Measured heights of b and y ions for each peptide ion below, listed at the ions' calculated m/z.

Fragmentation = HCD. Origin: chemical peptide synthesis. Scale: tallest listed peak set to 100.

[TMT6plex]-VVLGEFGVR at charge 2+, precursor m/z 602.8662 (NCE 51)
175.119 93 y1
274.187 8 y2
304.164 6 y5^2
329.239 100 b1
331.209 9 y3
428.307 69 b2
478.277 28 y4
541.391 30 b3
598.413 44 b4
607.320 3 y5
664.341 8 y6
727.455 34 b5
777.425 5 y7
874.524 2 b6
876.494 6 y8
931.545 1 b7

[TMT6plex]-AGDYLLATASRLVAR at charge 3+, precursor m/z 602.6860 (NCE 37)
175.119 89 y1
458.309 22 y4
473.256 78 b3
636.319 89 b4
667.401 56 y12^2
674.875 11 b11^2
749.403 100 b5
753.425 11 y14^2
780.951 22 b13^2
816.470 33 b14^2
862.487 22 b6

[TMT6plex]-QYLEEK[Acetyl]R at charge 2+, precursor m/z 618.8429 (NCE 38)
175.119 62 y1
345.224 100 y2
358.229 55 b1
474.267 20 y3
521.292 27 b2
603.310 6 y4
634.376 21 b3
716.394 7 y5
763.419 24 b4
879.457 16 y6
892.461 25 b5
1062.567 7 b6

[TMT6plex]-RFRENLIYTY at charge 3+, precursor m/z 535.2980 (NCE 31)
182.081 43 y1
283.129 26 y2
345.224 3 b3^2
386.271 1 b1
409.745 3 b4^2
466.767 13 b5^2
523.309 51 b6^2
579.851 100 b7^2
661.383 81 b8^2
711.906 22 b9^2
1045.610 1 b6
1158.694 2 b7

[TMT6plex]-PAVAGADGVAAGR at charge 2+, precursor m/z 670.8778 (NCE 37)
175.119 25 y1
232.140 4 y2
303.178 4 y3
327.223 1 b1
374.215 5 y4
398.260 37 b2
473.283 1 y5
497.328 32 b3
530.305 100 y6
568.366 19 b4
625.387 10 b5
645.331 5 y7
696.424 8 b6
716.369 3 y8
773.390 18 y9
811.451 36 b7
844.427 31 y10
868.473 32 b8
943.496 16 y11
967.541 11 b9
1014.533 10 y12
1038.578 7 b10
1109.615 3 b11

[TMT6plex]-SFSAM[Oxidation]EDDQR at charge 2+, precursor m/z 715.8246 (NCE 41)
175.119 15 y1
303.178 100 y2
317.202 12 b1
418.204 14 y3
464.271 8 b2
533.231 4 y4
551.303 14 b3
622.340 18 b4
662.274 4 y5
769.375 1 b5

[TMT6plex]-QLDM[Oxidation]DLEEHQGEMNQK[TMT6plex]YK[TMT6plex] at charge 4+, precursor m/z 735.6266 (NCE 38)
358.229 13 b1
376.276 22 y1
448.802 4 y3^2
471.313 10 b2
512.831 5 y4^2
539.339 12 y2
569.853 11 y5^2
574.312 18 y10^3
586.340 27 b3
635.373 16 y6^2
660.340 4 y12^3
678.819 7 b9^2
698.035 7 y13^3
699.894 12 y7^2
728.405 100 y8^2
733.375 3 b4
792.434 56 y9^2
848.402 24 b5
860.964 17 y10^2
925.485 8 y11^2
961.486 4 b6
990.006 5 y12^2
1090.529 5 b7
1219.571 6 b8

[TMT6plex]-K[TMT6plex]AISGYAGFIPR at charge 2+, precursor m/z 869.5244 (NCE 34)
175.119 16 y1
272.172 61 y2
385.256 11 y3
539.837 18 b6^2
575.355 17 b7^2
587.428 51 b1
589.346 9 y5
603.866 100 b8^2
658.465 28 b2
677.400 94 b9^2
733.942 34 b10^2
771.549 17 b3
782.469 6 b11^2
858.581 6 b4
880.468 12 y8
967.500 21 y9
1078.666 7 b6
1080.584 13 y10
1149.703 8 b7
1151.621 30 y11
1206.725 17 b8
1353.793 15 b9
1466.877 7 b10